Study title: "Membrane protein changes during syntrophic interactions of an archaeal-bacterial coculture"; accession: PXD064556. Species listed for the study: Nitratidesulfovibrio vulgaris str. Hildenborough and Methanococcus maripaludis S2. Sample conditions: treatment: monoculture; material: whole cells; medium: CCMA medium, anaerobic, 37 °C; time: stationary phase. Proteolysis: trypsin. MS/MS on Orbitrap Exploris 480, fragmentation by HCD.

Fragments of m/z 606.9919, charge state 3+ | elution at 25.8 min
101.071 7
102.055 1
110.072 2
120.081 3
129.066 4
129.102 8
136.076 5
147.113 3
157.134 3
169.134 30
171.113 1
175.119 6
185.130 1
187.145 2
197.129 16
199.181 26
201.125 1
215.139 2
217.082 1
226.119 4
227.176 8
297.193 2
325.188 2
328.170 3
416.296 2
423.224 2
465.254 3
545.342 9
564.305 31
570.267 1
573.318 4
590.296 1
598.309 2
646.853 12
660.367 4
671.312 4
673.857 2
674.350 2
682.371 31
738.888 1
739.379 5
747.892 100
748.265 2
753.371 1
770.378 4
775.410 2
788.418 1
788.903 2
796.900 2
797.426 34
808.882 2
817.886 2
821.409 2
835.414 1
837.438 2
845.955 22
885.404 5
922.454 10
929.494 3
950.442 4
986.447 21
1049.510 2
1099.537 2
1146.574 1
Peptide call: GAPVMAFTRIDDEKIR
P(correct): 99%
Could also be: -
PTMs: none
Chemical formula: C79H131N23O24S
Intensity explained: 70%
Bonds covered: 10 of 15
Organism: Methanococcus maripaludis
Observed mass: 1817.954 Da
Residues the ladder does not order: G1-A2, T8-D11, K14-I15
Matched peaks: y1 = 175.119; y3 = 416.296; y4 = 545.342; y5 = 660.367; y9++ = 573.318; y10++ = 646.853; y11++ = 682.371; y12++ = 747.892; y13++ = 797.426; y14++ = 845.955; y14+++ = 564.305; b2 = 129.066; b3 = 226.119; b4 = 325.188; y11-NH3++ = 673.857; y12-H2O++ = 738.888; y12-NH3++ = 739.379; y13-H2O++ = 788.418; y14-NH3++ = 837.438; a2 = 101.071; a4 = 297.193; int PV-CO = 169.134; int PV = 197.129; int PVM = 328.170; imm(E) = 102.055; imm(F) = 120.081